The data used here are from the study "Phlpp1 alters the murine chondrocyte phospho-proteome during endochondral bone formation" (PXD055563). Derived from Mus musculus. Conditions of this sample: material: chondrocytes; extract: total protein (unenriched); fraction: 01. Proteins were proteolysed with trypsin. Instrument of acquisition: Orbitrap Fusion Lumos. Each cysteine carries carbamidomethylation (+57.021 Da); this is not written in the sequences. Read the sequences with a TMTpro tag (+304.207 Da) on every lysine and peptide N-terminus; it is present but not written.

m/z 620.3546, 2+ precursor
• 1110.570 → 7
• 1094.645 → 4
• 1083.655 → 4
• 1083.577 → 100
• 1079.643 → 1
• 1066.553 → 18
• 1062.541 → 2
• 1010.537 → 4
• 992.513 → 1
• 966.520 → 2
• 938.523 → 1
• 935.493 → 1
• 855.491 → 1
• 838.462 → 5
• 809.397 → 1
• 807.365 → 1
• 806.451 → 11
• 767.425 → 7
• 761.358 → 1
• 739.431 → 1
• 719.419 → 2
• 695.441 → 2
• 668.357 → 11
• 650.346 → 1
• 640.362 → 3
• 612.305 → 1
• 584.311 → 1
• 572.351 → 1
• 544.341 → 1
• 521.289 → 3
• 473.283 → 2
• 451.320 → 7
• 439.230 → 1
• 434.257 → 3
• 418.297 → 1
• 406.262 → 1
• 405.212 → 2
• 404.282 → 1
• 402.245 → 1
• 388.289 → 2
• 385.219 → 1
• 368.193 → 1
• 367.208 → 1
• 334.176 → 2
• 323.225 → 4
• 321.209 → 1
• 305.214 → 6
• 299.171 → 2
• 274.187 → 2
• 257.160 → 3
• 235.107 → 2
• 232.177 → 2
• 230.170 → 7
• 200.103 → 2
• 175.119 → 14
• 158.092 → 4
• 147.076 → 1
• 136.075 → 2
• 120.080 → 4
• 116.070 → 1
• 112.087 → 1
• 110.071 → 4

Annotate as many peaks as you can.
112.087 immonium R-NH3; 120.080 immonium F; 158.092 y1-NH3; 175.119 y1; 257.160 y2-NH3; 274.187 y2; 299.171 int. VAQ; 305.214 whole tag; 334.176 int. SFV; 385.219 y3-NH3; 402.245 y3; 405.212 int. SFVA; 406.262 a1; 434.257 b1; 473.283 y4; 521.289 b2; 572.351 y5; 640.362 a3; 650.346 b3-H2O; 668.357 b3; 719.419 y6; 739.431 a4; 767.425 b4; 806.451 y7; 838.462 b5; 938.523 a6; 966.520 b6

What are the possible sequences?
ESFVAQVR
Certainty: confident

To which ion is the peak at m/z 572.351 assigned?
m/z 572.351 is due to y5, that is, the last 5 residues (VAQVR), charge 1+.